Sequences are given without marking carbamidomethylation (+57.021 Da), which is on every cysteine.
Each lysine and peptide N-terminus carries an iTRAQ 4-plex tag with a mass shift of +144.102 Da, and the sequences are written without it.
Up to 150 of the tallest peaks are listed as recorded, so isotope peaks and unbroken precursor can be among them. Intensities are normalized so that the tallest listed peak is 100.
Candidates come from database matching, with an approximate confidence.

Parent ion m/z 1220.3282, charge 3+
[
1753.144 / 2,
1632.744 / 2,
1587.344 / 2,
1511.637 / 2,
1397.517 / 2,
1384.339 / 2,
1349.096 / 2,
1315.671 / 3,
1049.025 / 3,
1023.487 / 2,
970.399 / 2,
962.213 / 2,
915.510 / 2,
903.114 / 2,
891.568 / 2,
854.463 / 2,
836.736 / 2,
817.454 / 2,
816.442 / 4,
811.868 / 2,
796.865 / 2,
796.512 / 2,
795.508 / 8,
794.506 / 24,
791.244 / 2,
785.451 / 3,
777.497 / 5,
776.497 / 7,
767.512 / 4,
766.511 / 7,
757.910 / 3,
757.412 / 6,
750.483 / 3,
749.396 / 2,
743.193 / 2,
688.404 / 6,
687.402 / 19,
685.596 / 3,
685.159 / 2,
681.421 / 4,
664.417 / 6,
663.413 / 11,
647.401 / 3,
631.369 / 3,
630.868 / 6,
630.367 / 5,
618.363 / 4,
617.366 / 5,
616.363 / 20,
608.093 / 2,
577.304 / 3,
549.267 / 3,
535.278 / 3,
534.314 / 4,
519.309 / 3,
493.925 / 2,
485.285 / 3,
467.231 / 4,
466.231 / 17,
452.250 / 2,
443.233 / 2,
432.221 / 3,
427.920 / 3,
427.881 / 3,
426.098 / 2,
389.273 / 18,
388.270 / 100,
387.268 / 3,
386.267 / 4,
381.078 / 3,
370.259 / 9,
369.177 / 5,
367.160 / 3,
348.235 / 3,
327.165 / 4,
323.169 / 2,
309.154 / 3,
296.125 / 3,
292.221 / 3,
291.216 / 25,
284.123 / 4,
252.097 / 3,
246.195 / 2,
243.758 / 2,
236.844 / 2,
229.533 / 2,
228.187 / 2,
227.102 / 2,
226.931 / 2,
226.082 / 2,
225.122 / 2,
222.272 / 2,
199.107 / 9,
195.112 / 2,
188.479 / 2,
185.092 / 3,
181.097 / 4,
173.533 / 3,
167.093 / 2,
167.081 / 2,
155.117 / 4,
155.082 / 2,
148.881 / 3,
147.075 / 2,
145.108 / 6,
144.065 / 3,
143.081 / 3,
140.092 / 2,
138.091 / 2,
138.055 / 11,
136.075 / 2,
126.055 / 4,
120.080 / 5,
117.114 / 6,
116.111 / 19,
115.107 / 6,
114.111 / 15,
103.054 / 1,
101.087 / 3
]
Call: KYTLPPGVDPTQVSSSLSPEGTLTVEAPMPK
Confidence: strong, 90%
Could also be: none in contention
Molecular formula: C155[13C]9H268N37[15N]3O51S
Precursor mass error: +2.4 ppm
Intensity explained: 69%
Bonds covered: 12 of 30
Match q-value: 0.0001
Protein: Heat shock protein beta-1 (HSPB1, P04792)
Protein positions: 141-171
Marked peaks: y1 291.216 | y2 388.270 | y3 519.309 | y4 616.363 | y5 687.402 | y6 816.442 | y7 915.510 | y13^2+ 757.412 | b3 681.421 | b4 794.506 | b5 891.568 | b9^2+ 630.367 | y2-18 370.259 | b3-18 663.413 | b4-18 776.497 | a4 766.511 | internal-PG 155.082 | internal-SP-18 167.081 | internal-PT-18 181.097 | internal-SP 185.092 | internal-PP 195.112 | internal-PT 199.107 | internal-PE 227.102 | internal-PEG 284.123 | internal-PTQ-18 309.154 | internal-PTQ 327.165 | internal-PGVD 369.177 | internal-PPGVD 466.231 | imm(Y) 136.075 | whole tag 145.108 | reporter ion 114.111 | reporter ion 115.107 | reporter ion 116.111 | reporter ion 117.114 | y1 isotope 292.221 | y2 isotope 389.273 | internal-PPGVD isotope 467.231 | y4 isotope 617.366 | b9^2+ isotope 630.868 | b9^2+ 2nd isotope 631.369 | b3-18 isotope 664.417 | y5 isotope 688.404 | y13^2+ isotope 757.910 | a4 isotope 767.512 | b4-18 isotope 777.497 | b4 isotope 795.508 | b4 2nd isotope 796.512

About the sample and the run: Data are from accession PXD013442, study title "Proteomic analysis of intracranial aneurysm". Organism of origin: Homo sapiens. Proteolytic enzyme: trypsin. Fragmentation by HCD; spectra measured on LTQ Orbitrap.